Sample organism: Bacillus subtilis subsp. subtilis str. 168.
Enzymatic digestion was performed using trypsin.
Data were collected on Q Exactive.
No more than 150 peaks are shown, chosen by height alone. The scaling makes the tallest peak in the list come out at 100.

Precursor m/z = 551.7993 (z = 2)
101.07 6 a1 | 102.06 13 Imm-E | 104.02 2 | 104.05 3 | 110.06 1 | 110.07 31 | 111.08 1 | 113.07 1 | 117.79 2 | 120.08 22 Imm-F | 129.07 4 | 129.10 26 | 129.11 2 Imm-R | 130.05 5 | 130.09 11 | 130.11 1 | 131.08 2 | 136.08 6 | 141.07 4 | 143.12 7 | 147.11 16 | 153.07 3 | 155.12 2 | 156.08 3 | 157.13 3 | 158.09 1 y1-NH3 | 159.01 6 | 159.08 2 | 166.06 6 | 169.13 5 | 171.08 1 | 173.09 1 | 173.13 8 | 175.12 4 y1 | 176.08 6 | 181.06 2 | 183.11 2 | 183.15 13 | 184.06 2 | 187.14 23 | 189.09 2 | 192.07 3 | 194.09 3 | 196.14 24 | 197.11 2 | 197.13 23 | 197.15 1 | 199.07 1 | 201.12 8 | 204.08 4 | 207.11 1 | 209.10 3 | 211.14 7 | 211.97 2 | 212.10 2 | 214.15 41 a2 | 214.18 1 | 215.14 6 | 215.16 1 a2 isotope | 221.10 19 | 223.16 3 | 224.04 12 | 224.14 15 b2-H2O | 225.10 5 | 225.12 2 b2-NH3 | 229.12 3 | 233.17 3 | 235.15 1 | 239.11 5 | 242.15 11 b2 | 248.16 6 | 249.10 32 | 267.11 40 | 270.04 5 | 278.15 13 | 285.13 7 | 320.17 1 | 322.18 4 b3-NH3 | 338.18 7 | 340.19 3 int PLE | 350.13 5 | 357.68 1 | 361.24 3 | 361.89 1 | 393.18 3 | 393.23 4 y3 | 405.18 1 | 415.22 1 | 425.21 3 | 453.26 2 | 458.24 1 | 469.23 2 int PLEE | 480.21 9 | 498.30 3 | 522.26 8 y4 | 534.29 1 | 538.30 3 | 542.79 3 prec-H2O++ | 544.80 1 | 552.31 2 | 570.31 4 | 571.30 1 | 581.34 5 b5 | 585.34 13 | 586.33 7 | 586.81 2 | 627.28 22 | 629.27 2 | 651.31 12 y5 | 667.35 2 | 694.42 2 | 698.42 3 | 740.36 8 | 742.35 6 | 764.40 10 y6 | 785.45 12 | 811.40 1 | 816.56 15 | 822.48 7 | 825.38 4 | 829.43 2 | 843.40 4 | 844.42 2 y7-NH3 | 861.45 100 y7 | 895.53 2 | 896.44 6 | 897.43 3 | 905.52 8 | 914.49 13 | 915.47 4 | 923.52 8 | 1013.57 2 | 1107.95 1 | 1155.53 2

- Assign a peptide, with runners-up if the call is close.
  QLPLEEAFR (confidence 99%)

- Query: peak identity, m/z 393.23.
  m/z 393.23 corresponds to y3, i.e. the last 3 residues (AFR), charge 1+.

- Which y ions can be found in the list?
  y1, y3, y4, y5, y6 and y7.

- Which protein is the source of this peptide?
  1-phosphofructokinase (fruK, O31714), residues 262 to 270.